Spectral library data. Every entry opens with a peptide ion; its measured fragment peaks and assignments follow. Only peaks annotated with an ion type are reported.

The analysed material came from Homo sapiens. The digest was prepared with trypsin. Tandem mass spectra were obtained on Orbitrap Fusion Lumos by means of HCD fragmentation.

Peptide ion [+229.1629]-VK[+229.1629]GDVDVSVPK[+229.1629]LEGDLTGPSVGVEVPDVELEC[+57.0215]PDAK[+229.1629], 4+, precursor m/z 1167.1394
213.087; 174 [PD internal] | 230.170; 142 [whole tag] | 312.156; 158 [VPD internal] | 376.275; 199 [y1] | 429.777; 172 [b4^2] | 441.199; 303 [EVPD internal]
447.314; 567 [y2] | 536.823; 237 [b6^2] | 629.873; 233 [b8^2] | 659.393; 999 [y4] | 670.402; 136 [b9-18^2] | 679.408; 315 [b9^2]
742.769; 151 [b15^3] | 751.374; 150 [y11^2] | 780.462; 126 [b16^3] | 814.146; 240 [b17^3] | 819.422; 709 [y5] | 833.156; 247 [b18^3]
894.517; 332 [b20^3] | 946.544; 417 [b22^3] | 948.464; 389 [y6] | 1022.580; 170 [b24^3] | 1027.624; 228 [b13^2] | 1061.547; 313 [y7]
1072.639; 226 [b6] | 1113.648; 467 [b15^2] | 1170.188; 273 [b16^2] | 1190.594; 271 [y8] | 1220.713; 474 [b17^2] | 1249.226; 390 [b18^2]
1357.795; 136 [b9] | 1390.811; 134 [b21^2] | 1419.310; 158 [b22^2] | 1501.734; 682 [y11] | 1533.358; 195 [b24^2] | 1582.898; 172 [b25^2]
Estimated confidence: almost certain

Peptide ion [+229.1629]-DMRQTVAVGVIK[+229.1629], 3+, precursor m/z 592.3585
230.169; 807 [whole tag] | 316.672; 179 [b3^2] | 345.196; 397 [b1] | 376.275; 902 [y1] | 422.713; 144 [b5-17^2] | 480.762; 174 [b6^2]
489.359; 592 [y2] | 516.279; 354 [b7^2] | 565.813; 262 [b8^2] | 586.687; 155 [precursor-17^3] | 594.323; 498 [b9^2] | 643.858; 357 [b10^2]
645.448; 866 [y4] | 700.400; 226 [b11^2] | 715.939; 999 [y11^2] | 743.368; 145 [b4-17] | 744.516; 312 [y5] | 815.554; 374 [y6]
844.418; 227 [b5-17] | 1014.525; 168 [b7-17]
Estimated confidence: almost certain

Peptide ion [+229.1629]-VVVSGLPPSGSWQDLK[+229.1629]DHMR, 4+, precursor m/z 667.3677
175.119; 96 [y1] | 230.170; 152 [whole tag] | 301.245; 45 [a1] | 308.197; 62 [LPP internal] | 329.239; 164 [b1] | 428.307; 226 [b2]
443.219; 386 [y3] | 514.798; 179 [y6^2] | 527.376; 160 [b3] | 595.969; 225 [y13^3] | 614.406; 166 [b4] | 628.319; 491 [y14^3]
653.418; 150 [b5-18] | 671.428; 999 [b5] | 720.869; 83 [y9-17^2] | 729.381; 62 [y9^2] | 756.517; 279 [a6] | 772.891; 46 [y10^2]
784.513; 596 [b6] | 801.406; 168 [y11^2] | 844.921; 350 [y12^2] | 884.440; 65 [y13-18^2] | 884.942; 145 [y13-17^2] | 893.447; 759 [y13^2]
941.973; 299 [y14^2] | 1028.581; 49 [y6]
Estimated confidence: almost certain

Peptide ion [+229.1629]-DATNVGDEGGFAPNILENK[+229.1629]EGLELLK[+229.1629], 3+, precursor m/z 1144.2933
120.080; 202 [imm F] | 212.103; 200 [PN internal] | 230.170; 999 [whole tag] | 345.198; 528 [b1] | 376.276; 840 [y1] | 416.234; 287 [b2]
489.360; 300 [y2] | 517.283; 322 [b3] | 602.446; 214 [y3] | 631.327; 692 [b4] | 702.401; 251 [a5] | 730.395; 652 [b5]
751.469; 215 [y9^2] | 751.974; 322 [y9^2+i] | 787.418; 161 [b6] | 901.593; 399 [y6] | 902.439; 658 [b7] | 1031.481; 166 [b8]
1034.620; 257 [y14^2] | 1292.597; 201 [b11] | 1293.598; 250 [b11+i] | 1363.630; 376 [b12] | 1364.633; 486 [b12+i]
Estimated confidence: almost certain